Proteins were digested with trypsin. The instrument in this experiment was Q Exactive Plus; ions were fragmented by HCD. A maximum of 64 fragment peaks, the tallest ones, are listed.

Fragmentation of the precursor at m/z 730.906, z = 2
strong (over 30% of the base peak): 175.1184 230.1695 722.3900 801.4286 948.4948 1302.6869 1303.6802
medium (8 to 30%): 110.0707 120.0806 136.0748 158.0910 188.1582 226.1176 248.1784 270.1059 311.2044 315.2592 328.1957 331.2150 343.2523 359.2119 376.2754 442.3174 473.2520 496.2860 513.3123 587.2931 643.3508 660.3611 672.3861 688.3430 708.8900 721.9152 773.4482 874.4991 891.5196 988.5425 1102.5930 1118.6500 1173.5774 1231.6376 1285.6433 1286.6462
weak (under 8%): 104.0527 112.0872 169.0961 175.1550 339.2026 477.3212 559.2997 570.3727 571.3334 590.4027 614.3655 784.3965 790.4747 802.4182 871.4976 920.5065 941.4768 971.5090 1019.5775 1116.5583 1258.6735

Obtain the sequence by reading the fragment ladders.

The precursor appears at m/z 730.906 with charge 2+; its neutral mass is 1459.797 Da.

The y-ion series, read from the C-terminus, with a start of 19.018 (water plus a proton):
y1 175.1184: +156.1006 = R
y(n) 513.3123: +338.1939 = residues left unassigned
y(n) 874.4991: +361.1868 = residues left unassigned
y(n) 988.5425: +114.0434 = N
y(n) 1102.5930: +114.0505 = N
How far from the last y ion to MH+? 358.21 = E with the terminal +229.16

Take a proton (1.007) as the start and read the b series from the N-terminus:
b1 359.2119: +358.2046 = E with the terminal +229.16
b2 473.2520: +114.0401 = N
b3 587.2931: +114.0411 = N
b4 688.3430: +101.0499 = T
b5 801.4286: +113.0856 = L/I
b6 948.4948: +147.0662 = F

Together the steps give [TMT6plex]-ENNTLF<338.1939>R, with each open stretch written as its mass. L = Leu or Ile.

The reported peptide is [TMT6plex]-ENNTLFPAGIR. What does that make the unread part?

338.1939: PAGI, 338.195 by calculation
Peptide mass: 1459.799 Da (calculated).

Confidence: confident
Labelled peaks: 175.1184 y1, 513.3123 y5, 874.4991 y8, 988.5425 y9, 1102.5930 y10, 359.2119 b1, 473.2520 b2, 587.2931 b3, 688.3430 b4, 801.4286 b5, 948.4948 b6, 158.0910 y1-NH3, 328.1957 y3-NH3, 496.2860 y5-NH3, 643.3508 y6-NH3, 784.3965 b5-NH3, 331.2150 a1, 559.2997 a3, 722.3900 p-NH3²⁺, 169.0961 PA internal, 226.1176 PAG internal, 339.2026 PAGI internal, 112.0872 immonium R-NH3, 120.0806 immonium F, 230.1695 tag ion